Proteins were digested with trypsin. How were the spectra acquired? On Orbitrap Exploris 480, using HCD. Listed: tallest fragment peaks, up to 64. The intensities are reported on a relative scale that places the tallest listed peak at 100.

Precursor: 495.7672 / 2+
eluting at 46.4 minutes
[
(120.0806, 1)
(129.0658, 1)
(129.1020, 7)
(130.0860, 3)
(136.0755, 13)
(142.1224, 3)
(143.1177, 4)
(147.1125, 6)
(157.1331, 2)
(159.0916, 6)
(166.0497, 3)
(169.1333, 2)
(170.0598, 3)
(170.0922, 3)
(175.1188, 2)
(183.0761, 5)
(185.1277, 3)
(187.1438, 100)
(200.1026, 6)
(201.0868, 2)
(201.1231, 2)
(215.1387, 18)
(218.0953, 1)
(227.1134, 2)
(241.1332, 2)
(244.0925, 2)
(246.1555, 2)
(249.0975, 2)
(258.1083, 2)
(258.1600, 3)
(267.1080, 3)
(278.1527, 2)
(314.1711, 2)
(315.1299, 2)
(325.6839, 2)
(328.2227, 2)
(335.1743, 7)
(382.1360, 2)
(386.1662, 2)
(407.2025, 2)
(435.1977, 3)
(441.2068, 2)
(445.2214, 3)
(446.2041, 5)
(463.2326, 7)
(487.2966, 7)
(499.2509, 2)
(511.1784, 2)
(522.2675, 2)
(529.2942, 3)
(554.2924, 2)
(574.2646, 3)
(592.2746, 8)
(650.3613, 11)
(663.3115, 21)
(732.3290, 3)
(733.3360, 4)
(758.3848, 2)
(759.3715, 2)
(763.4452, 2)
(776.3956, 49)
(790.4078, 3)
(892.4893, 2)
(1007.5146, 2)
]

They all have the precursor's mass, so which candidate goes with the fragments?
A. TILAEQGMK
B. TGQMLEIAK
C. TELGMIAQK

TILAEQGMK, candidate A.

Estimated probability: 99%
Fragment annotation: 129.1020: y1-H2O+, 130.0860: y1-NH3+, 147.1125: y1+, 157.1331: internal LA-CO, 183.0761: internal AE-H2O, 185.1277: internal LA, 187.1438: a2+, 201.0868: internal AE, 215.1387: b2+, 258.1083: internal EQ, 278.1527: y2+, 314.1711: internal LAE, 315.1299: internal EQG, 328.2227: b3+, 335.1743: y3+, 386.1662: internal AEQG, 445.2214: y4-H2O+, 446.2041: y4-NH3+, 463.2326: y4+, 574.2646: y5-H2O+, 592.2746: y5+, 663.3115: y6+, 758.3848: y7-H2O+, 759.3715: y7-NH3+, 776.3956: y7+
Probable co-eluting peptide: AQNMMEHEDEIYSRPK/4 at m/z 495.22, with 200.1026: b2+, 487.2966: y4+, 650.3613: y5+, 763.4452: y6+, 892.4893: y7+, 1007.5146: y8+